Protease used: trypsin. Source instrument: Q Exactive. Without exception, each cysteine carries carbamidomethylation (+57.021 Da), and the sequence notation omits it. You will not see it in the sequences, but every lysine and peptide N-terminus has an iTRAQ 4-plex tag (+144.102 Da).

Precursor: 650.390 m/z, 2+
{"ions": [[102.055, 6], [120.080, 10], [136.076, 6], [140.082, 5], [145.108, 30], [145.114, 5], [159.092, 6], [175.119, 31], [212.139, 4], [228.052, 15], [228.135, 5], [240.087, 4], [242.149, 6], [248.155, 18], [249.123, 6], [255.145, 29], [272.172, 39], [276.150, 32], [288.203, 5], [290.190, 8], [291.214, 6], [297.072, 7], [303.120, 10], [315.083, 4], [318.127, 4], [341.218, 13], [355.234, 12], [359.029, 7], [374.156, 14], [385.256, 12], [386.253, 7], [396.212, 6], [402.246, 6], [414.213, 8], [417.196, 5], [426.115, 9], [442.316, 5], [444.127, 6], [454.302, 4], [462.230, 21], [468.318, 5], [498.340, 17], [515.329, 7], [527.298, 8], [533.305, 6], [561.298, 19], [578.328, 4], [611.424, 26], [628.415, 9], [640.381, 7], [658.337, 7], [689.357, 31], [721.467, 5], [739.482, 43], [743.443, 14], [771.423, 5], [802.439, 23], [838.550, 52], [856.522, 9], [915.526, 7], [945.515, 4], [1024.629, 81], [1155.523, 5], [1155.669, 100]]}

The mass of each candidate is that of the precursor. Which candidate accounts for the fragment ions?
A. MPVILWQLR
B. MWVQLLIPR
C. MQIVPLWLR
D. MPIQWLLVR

B, i.e. MWVQLLIPR. Tally of matched b and y ions: 4 for A, 14 for B, 4 for C and 3 for D.

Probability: 0.99
Peak labels: 1024.629 (y(8)) | 838.550 (y(7)) | 739.482 (y(6)) | 272.172 (y(2)) | 276.150 (b(1)) | 689.357 (b(4)) | 175.119 (y(1)) | 145.108 (whole tag) | 255.145 (y(2)-17) | 611.424 (y(5)) | 802.439 (b(5)) | 462.230 (b(2)) | 561.298 (b(3)) | 248.155 (a(1)) | 498.340 (y(4)) | 341.218 (internal-VQL) | 385.256 (y(3)) | 355.234 (internal-QLL) | 414.213 (internal-WVQ) | 527.298 (internal-WVQL) | 915.526 (b(6)) | 533.305 (a(3)) | 242.149 (internal-QL) | 159.092 (W immonium) | 228.135 (internal-VQ) | 468.318 (internal-QLLI) | 454.302 (internal-VQLL)